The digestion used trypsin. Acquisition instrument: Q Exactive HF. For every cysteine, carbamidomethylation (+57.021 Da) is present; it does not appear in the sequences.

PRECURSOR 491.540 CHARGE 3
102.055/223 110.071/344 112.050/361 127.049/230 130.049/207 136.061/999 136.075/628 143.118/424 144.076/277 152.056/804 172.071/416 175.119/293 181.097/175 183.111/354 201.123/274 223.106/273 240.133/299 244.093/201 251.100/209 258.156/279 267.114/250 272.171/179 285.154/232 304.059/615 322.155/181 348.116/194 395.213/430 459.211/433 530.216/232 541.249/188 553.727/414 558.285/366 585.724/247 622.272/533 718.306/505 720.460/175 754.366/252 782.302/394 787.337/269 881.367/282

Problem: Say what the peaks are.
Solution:
  175.119 y_1
  322.155 y_2
  459.211 y_3
  622.272 y_4
  782.302 y_5
  530.216 y_7++
  172.071 b_2
  285.154 b_3
  258.156 y_2-CH4SO
  395.213 y_3-CH4SO
  718.306 y_5-CH4SO
  881.367 y_6-CH4SO
  585.724 y_8-H2O++
  144.076 a_2
  102.055 immonium E
  110.071 immonium H
  136.075 immonium Y

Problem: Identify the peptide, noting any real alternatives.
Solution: NGLENYCYHM[Oxidation]R
Confidence: confident

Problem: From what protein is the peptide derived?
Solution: Heat shock protein HSP70 (HSP70, A0A125YXI9), residues 542 to 552.

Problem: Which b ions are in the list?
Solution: b2 and b3.

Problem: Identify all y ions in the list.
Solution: y1, y2, y3, y4, y5 and y7.